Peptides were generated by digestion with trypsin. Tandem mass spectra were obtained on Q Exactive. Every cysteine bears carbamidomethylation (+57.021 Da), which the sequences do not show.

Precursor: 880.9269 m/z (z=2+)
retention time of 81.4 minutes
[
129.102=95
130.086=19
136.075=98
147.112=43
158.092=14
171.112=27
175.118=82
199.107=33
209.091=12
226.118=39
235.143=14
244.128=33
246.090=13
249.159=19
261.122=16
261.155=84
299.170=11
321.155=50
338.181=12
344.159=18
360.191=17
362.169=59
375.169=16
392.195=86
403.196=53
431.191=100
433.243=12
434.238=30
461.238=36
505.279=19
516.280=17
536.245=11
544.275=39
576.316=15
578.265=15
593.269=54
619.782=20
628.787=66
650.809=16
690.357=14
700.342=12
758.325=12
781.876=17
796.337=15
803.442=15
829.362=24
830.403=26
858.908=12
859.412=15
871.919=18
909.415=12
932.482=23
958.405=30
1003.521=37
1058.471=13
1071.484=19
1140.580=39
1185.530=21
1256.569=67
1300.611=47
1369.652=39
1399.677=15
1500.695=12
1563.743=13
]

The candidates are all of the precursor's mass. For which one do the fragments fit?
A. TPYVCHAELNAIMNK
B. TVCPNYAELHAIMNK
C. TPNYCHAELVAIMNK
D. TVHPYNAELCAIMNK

A, i.e. TPYVCHAELNAIMNK. The counts of b and y ions that match are 30 for A, 12 for B, 14 for C and 13 for D.

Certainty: 0.99
What each peak is: 136.075 -> imm Y | 129.102 -> y1-H2O | 392.195 -> y3 | 261.155 -> y2 | 1256.569 -> b11 | 628.787 -> b11²⁺ | 362.169 -> b3 | 593.269 -> b10²⁺ | 1300.611 -> y11 | 147.112 -> y1 | 1140.580 -> y10 | 1369.652 -> b12 | 1003.521 -> y9 | 461.238 -> b4 | 244.128 -> y2-NH3 | 199.107 -> b2 | 958.405 -> b8 | 171.112 -> a2 | 830.403 -> y14²⁺ | 829.362 -> b7 | 932.482 -> y8 | 1185.530 -> b10 | 619.782 -> b11-H2O²⁺ | 505.279 -> y4 | 130.086 -> y1-NH3 | 1071.484 -> b9 | 871.919 -> p-H2O²⁺ | 344.159 -> b3-H2O | 360.191 -> internal PYV | 781.876 -> y13²⁺ | 375.169 -> y3-NH3 | 261.122 -> internal PY | 650.809 -> y11²⁺ | 803.442 -> y7 | 576.316 -> y5 | 1399.677 -> y12 | 690.357 -> y6 | 246.090 -> internal MN | 433.243 -> a4 | 700.342 -> y12²⁺ | 1500.695 -> b13 | 758.325 -> b6 | 299.170 -> internal LNA | 536.245 -> b9²⁺